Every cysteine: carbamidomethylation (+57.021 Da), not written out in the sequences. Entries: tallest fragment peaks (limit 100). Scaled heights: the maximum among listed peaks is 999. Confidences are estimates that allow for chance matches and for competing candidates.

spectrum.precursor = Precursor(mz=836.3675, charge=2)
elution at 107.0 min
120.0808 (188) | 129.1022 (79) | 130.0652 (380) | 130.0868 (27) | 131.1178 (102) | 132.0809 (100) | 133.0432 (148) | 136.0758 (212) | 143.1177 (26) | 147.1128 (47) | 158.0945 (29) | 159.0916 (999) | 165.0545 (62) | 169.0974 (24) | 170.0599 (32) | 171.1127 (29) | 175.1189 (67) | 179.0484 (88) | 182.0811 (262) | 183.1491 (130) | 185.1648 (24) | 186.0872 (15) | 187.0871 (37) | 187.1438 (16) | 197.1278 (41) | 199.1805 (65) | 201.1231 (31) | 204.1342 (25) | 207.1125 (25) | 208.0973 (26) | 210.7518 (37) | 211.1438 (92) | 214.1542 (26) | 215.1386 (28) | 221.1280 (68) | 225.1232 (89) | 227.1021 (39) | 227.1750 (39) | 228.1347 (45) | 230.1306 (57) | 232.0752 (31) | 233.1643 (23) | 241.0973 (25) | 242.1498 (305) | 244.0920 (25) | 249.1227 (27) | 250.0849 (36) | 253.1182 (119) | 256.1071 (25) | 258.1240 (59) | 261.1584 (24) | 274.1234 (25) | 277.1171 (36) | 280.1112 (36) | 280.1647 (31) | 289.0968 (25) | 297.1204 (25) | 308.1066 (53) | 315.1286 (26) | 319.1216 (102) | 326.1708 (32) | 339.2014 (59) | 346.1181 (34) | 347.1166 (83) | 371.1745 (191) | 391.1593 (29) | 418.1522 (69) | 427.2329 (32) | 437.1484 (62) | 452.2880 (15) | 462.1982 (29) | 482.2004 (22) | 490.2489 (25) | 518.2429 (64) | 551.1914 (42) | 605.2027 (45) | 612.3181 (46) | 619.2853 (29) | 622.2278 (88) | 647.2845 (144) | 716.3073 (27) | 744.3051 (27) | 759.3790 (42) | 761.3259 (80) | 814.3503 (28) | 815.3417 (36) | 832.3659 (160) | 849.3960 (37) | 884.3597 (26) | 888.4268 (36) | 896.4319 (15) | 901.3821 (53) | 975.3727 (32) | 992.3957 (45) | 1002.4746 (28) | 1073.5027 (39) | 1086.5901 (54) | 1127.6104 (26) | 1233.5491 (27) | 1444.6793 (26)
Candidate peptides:
1. IQPICFENACWAY [near certain]
Mods: only the fixed ones; Precursor mass error: -1.0 ppm; Share of listed intensity explained: 50%; Bond coverage: 11 of 12; Peptide ends: one end was not made by the enzyme
Assigned peaks:
- y1, 182.0811
- y2, 253.1182
- b2, 242.1498
- b3, 339.2014
- b4, 452.2880
- b5, 612.3181
- b6, 759.3790
- b7, 888.4268
- b8, 1002.4746
- b9, 1073.5027
- b10, 1233.5491
- b2-NH3, 225.1232
- a2, 214.1542
- internal ENA-H2O, 297.1204
- internal ENA, 315.1286
- internal NAC, 346.1181
- internal PIC, 371.1745
- internal FEN, 391.1593
- internal ACW, 418.1522
- internal CFE, 437.1484
- internal FENA, 462.1982
- internal PICF, 518.2429
- internal CFEN, 551.1914
- internal PICFE, 647.2845
- internal PICFEN, 761.3259
- imm F, 120.0808
- imm C(cam), 133.0432
- imm Y, 136.0758
- imm W, 159.0916

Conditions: Multi-omics study (metagenomics, metatranscriptomics, metabolomics and metaproteomics) of fecal microbiomes from people with Parkinson's disease, people with idiopathic REM sleep behaviour disorder (a prodrome of Parkinson's disease) and healthy controls. These runs are label-free metaproteomics of stool samples, aimed at functional differences of the gut microbiome between the groups. Fecal proteins reduced (DTT), alkylated (iodoacetamide), SP3 bead clean-up, trypsin digestion, two peptide elution fractions; nanoLC on Acclaim PepMap C18 coupled via TriVersa NanoMate to Q Exactive HF, full MS 350-1550 m/z at 120,000 resolution, label-free. Experimental condition: organism: human gut metagenome; material: feces. Enzymatic digestion was performed using trypsin. The mass spectrometer was Q Exactive HF.